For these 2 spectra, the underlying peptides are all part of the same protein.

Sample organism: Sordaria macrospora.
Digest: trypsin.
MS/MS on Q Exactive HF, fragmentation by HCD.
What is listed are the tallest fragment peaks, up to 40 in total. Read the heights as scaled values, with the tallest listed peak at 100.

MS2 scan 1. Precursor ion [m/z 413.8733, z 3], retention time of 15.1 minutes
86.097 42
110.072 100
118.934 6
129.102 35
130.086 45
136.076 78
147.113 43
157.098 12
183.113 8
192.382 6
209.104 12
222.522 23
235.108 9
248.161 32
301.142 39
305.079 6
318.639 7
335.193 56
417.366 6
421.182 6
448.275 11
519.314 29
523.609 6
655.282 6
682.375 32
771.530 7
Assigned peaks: 147.11 y1 +K, 248.16 y2 +T, 335.19 y3 +S, 448.28 y4 +I, 519.31 y5 +A, 682.38 y6 +Y, 421.18 b4, 129.10 y1-H2O, 130.09 y1-NH3, 209.10 internal-AH, 235.11 internal-YA, 86.10 L/I immonium, 110.07 H immonium, 136.08 Y immonium
Potential peptides: {"M[Oxidation]TTAHYAISTK": "99%"}

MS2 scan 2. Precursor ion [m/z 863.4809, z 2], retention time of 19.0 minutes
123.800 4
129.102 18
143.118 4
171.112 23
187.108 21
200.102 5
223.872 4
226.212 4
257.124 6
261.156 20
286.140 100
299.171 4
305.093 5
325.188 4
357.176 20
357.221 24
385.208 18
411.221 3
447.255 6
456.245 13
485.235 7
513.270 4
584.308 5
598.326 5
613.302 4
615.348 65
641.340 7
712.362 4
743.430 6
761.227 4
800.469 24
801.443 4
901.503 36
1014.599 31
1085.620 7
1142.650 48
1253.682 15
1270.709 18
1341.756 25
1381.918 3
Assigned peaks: 261.16 y2 +NK, 447.26 y4 +SV, 615.35 y6 +PA, 800.47 y8 +GK, 901.50 y9 +T, 1014.60 y10 +I, 1085.62 y11 +A, 1142.65 y12 +G, 1270.71 y13 +Q, 1341.76 y14 +A, 171.11 b2 +VA, 286.14 b3 +D, 385.21 b4 +V, 456.25 b5 +A, 584.31 b6 +Q, 712.36 b8 +GA, 129.10 y1-H2O, 598.33 y6-NH3, 1253.68 y13-NH3, 143.12 a2, 187.11 internal-SV, 200.10 internal-AQ, 257.12 internal-AQG, 299.17 internal-VAQ, 357.18 internal-ADVA
Potential peptides: {"VADVAQGAITGKPASVNK": "99%"}

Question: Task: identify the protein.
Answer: General stress protein FMN-binding split barrel domain-containing protein (SMACR_00802, A0A8S8ZZU6).

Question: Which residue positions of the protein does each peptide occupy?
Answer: MTTAHYAISTK (213-223), VADVAQGAITGKPASVNK (229-246).

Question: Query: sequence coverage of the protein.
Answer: Sequence coverage is 11% (29 of 262 residues).